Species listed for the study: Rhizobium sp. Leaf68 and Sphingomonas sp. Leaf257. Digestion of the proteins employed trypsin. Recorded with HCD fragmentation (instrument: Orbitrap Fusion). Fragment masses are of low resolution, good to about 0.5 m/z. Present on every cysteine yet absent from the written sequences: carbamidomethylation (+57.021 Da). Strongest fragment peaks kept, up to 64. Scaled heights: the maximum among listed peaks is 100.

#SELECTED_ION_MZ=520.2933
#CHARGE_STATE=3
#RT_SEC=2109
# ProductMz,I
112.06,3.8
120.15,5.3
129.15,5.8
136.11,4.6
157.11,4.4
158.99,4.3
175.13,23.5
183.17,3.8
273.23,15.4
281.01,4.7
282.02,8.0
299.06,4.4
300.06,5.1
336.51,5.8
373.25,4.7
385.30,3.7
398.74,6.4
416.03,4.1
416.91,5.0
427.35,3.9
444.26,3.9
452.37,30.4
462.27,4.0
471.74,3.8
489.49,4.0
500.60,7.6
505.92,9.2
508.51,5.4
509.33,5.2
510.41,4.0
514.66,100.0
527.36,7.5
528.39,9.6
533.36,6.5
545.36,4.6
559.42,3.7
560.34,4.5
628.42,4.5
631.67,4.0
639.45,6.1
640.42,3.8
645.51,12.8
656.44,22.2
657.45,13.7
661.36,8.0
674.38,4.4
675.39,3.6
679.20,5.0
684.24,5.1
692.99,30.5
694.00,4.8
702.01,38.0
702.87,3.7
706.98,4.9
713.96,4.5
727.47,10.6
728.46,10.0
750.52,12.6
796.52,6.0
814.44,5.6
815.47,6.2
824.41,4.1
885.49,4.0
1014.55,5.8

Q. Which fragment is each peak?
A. 175.13 -> y1, 444.26 -> y3, 545.36 -> y4, 273.23 -> y4++, 674.38 -> y5, 416.91 -> y7++, 452.37 -> y8++, 560.34 -> y10++, 645.51 -> y12++, 702.01 -> y13++, 656.44 -> b6, 727.47 -> b7, 814.44 -> b8, 885.49 -> b9, 1014.55 -> b10, 692.99 -> b13++, 427.35 -> y3-NH3, 528.39 -> y4-NH3, 129.15 -> a1, 514.66 -> p-H2O+++

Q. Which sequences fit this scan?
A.
* RLGLSEASAETIRR: 0.99

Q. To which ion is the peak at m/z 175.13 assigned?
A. Ion y1 is the peak at m/z 175.13: the last residue (R), charge 1+.

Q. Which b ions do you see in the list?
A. b6, b7, b8, b9, b10 and b13.